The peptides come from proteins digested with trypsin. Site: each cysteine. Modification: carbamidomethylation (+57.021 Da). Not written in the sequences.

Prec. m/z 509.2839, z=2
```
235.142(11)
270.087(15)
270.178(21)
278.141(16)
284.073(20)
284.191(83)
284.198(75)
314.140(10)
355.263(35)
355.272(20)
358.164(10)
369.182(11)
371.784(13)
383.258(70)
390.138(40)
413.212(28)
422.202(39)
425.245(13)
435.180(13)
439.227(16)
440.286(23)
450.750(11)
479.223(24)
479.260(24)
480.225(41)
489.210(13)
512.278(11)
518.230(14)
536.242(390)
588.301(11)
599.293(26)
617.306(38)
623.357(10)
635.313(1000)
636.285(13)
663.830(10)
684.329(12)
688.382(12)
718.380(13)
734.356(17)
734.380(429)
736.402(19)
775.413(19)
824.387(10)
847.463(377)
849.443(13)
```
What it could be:
1. AVLVVGGGSMK (99%)
Theoretical neutral mass: 1016.5689 Da
Error: -15.3 ppm
Explained intensity: 78%
Backbone bonds with an ion: 6 of 10
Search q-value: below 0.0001
Precursor neutral mass: 1016.553 Da
Ion assignments:
* 635.313 = y_7
* 734.380 = y_8
* 536.242 = y_6
* 847.463 = y_9
* 284.198 = b_3
* 383.258 = b_4
* 422.202 = y_4
* 617.306 = y_7-H2O
* 479.223 = y_5
* 518.230 = y_6-H2O